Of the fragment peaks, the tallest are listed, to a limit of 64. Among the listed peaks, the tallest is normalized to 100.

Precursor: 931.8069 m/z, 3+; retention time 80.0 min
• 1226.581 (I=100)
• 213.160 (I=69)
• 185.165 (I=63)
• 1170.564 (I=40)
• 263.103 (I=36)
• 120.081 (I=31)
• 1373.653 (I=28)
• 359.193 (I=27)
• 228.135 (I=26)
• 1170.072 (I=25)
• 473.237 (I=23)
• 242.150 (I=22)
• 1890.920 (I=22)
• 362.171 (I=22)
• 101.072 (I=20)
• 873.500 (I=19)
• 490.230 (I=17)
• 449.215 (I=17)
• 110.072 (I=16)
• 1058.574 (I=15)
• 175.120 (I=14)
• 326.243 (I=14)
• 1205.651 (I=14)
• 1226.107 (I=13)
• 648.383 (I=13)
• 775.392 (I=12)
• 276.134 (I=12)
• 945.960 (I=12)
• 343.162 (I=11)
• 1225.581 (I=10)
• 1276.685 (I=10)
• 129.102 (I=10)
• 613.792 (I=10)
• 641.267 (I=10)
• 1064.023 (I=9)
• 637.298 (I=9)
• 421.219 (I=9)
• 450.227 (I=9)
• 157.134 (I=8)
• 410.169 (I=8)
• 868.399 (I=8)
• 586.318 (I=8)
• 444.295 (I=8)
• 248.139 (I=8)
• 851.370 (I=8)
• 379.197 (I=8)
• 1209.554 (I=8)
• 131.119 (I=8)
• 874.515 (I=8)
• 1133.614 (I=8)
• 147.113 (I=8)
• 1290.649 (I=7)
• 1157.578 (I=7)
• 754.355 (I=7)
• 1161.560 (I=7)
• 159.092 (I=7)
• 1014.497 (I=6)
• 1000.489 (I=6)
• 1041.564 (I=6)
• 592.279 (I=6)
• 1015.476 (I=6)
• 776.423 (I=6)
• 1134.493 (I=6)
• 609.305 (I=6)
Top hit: VILQPDVHPGNC[Carbamidomethyl]WAFQGPQGFAVVR via the M+1 peak
Certainty: 85%
Other candidates: something else, probability 15%
Modified residues: carbamidomethylation on C12
Calculated mass: 2791.4017 Da
Bond coverage: 13 of 24
From protein: SUN domain-containing protein 2 (SUN2, Q9UH99)
Species: Homo sapiens
Residues the ladder does not order: V1-I2, P5-D6, P9-W13, Q16-G17, P18-Q19, G20-F21, A22-V24
Fragment assignments: 101.072 immonium Q, 110.072 immonium H, 120.081 immonium F, 159.092 immonium W, 175.120 y1, 185.165 a2, 213.160 b2, 276.134 internal-GFA, 326.243 b3, 444.295 y4, 449.215 internal-PDVH, 648.383 y6, 873.500 y8, 945.960 y17^2, 1000.489 b18-17^2, 1014.497 y18^2, 1041.564 y10-17, 1058.574 y10, 1064.023 y19^2, 1161.560 y21-17^2, 1170.072 y21^2, 1170.564 y21^2+i, 1205.651 y11, 1225.581 y22-17^2, 1276.685 y12, 1290.649 y23^2, 1890.920 y17

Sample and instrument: Sample: Homo sapiens. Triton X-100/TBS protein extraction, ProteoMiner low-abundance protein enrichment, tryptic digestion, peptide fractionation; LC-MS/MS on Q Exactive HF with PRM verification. Conditions of this sample: material: liver tissue; method: LC-MS/MS, Q Exactive HF. enzyme=trypsin. These are HCD spectra.